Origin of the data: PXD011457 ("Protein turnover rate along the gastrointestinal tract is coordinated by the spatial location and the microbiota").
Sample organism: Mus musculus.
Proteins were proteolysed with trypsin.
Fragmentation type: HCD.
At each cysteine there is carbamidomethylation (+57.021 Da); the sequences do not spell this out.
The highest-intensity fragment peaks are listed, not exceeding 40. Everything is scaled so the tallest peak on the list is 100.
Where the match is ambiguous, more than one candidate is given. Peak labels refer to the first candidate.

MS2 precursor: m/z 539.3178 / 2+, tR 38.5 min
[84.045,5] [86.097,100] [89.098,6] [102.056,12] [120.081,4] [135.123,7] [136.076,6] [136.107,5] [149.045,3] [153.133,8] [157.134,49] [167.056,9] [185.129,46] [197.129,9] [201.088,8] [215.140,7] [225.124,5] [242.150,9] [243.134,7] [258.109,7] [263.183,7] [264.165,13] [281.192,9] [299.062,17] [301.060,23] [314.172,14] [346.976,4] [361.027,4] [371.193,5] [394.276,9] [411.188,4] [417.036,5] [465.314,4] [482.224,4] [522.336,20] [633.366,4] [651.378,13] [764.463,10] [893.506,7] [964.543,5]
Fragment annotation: 153.133: y1+ +K(+6), 281.192: y2+ +Q, 394.276: y3+ +L, 465.314: y4+ +A, 522.336: y5+ +G, 651.378: y6+ +E, 764.463: y7+ +L, 893.506: y8+ +E, 964.543: y9+ +A, 185.129: b2+ +LA, 314.172: b3+ +E, 135.123: y1-H2O+, 136.107: y1-NH3+, 263.183: y2-H2O+, 264.165: y2-NH3+, 633.366: y6-H2O+, 157.134: a2+, 201.088: AE internal, 215.140: EL-CO internal, 225.124: EL-H2O internal, 242.150: LQ internal, 243.134: EL internal, 258.109: EGA internal, 371.193: LEGA internal, 84.045: imm E-H2O, 86.097: imm L/I, 102.056: imm E
ID: LAELEGALQK(+6)
Match confidence: 99%
PTMs: a heavy SILAC label on K10; Elemental formula: C41[13C]6H82N12O16; Backbone bonds with an ion: 9 of 9; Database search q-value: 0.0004; Stretches of unproven order: none